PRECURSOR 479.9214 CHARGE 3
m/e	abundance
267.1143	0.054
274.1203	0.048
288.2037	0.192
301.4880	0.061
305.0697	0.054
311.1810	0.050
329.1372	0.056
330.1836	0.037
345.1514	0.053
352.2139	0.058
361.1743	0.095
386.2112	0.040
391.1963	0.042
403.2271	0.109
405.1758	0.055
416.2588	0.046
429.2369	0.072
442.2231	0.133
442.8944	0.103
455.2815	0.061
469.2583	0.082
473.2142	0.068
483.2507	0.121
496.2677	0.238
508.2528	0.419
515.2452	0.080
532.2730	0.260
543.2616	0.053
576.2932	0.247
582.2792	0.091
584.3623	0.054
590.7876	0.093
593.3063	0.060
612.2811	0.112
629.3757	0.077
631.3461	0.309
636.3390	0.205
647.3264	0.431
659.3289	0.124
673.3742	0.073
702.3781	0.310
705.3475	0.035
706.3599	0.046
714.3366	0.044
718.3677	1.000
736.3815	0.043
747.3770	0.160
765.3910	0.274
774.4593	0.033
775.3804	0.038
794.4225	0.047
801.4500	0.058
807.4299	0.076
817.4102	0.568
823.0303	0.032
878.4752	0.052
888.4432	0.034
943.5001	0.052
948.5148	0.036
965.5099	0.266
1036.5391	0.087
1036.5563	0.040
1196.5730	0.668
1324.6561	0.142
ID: LKC[Carbamidomethyl]ASLQ[Deamidated]KFGER (99%)
PTMs: carbamidomethylation on C3 and deamidation on Q7
Formula: C62H104N18O19S
Calculated mass: 1436.7446 Da
Share of listed intensity explained: 29%
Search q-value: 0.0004
Source protein: Albumin (ALB, P02768)
Organism: Homo sapiens
Precursor neutral mass: 1436.742 Da
Annotated peaks: 508.2528 (y4) | 636.3390 (y5) | 765.3910 (y6) | 878.4752 (y7) | 965.5099 (y8) | 483.2507 (y8++) | 1036.5391 (y9) | 1196.5730 (y10) | 1324.6561 (y11) | 673.3742 (b6) | 747.3770 (y6-H2O) | 543.2616 (b5-NH3)

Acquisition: The material is from Homo sapiens. The sample was digested using trypsin. What were the spectra measured on? timsTOF Pro. Note that fragments of known charge are reported as if singly charged.